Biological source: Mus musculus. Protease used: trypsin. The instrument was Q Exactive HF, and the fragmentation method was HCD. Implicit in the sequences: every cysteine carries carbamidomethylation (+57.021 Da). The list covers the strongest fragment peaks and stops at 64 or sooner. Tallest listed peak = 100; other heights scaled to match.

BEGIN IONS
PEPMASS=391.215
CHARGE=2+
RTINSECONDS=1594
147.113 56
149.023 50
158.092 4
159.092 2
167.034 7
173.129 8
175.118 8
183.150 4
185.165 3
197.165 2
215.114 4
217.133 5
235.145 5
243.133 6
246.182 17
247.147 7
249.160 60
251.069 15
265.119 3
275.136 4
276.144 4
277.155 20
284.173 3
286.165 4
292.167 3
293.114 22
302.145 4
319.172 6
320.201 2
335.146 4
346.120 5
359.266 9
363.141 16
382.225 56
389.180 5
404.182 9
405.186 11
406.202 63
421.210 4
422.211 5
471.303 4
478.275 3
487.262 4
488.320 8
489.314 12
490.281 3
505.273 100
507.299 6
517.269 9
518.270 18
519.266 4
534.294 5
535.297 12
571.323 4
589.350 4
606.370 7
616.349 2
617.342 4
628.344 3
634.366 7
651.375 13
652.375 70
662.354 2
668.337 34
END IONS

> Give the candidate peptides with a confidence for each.
LYVSSGR (confidence 99%)

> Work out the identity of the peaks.
| m/z | ion |
|---|---|
| 175.118 | y1 |
| 319.172 | y3 |
| 406.202 | y4 |
| 505.273 | y5 |
| 668.337 | y6 |
| 277.155 | b2 |
| 158.092 | y1-NH3 |
| 215.114 | y2-NH3 |
| 302.145 | y3-NH3 |
| 389.180 | y4-NH3 |
| 487.262 | y5-H2O |
| 249.160 | a2 |

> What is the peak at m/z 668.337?
Identity of m/z 668.337: y6 - the last 6 residues (YVSSGR), charge 1+.

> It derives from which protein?
Hemopexin (Hpx, Q91X72), residues 370 to 376.

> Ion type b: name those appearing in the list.
b2.

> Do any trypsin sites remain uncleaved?
No, none.